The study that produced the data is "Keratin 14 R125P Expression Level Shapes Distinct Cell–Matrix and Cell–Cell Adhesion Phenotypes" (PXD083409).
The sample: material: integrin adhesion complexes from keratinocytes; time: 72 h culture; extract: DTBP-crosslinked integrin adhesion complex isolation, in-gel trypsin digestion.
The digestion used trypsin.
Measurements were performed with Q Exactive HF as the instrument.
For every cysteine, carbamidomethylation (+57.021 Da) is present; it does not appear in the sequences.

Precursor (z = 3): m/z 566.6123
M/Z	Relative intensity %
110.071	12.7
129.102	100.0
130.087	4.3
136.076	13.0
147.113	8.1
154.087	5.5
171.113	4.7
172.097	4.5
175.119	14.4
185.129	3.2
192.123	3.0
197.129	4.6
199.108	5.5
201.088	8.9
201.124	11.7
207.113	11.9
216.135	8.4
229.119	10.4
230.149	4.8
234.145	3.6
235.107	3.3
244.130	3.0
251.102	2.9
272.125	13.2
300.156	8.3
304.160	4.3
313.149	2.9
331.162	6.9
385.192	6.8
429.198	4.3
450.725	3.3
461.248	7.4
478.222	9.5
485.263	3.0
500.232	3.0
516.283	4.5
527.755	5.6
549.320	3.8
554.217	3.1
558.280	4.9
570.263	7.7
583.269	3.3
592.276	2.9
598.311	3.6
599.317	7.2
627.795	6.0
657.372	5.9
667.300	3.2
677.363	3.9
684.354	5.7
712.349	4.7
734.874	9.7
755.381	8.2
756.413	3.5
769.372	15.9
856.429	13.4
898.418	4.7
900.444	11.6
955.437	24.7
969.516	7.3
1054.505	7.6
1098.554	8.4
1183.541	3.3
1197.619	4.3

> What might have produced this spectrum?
{"SKDLAEVGEGGGHSQAR": 0.99}

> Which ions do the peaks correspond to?
110.071	H immonium
175.119	y1+
199.108	b2-NH3+
216.135	b2+
300.156	int. DLA
313.149	b3-H2O+
331.162	b3+
385.192	y8++
429.198	int. DLAE
461.248	y4+
478.222	y10++
527.755	y11++
583.269	y12-H2O++
592.276	y12++
598.311	y5+
627.795	y13++
712.349	y7+
769.372	y8+
898.418	y9+
955.437	y10+
1054.505	y11+
1183.541	y12+

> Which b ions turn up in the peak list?
b2 and b3.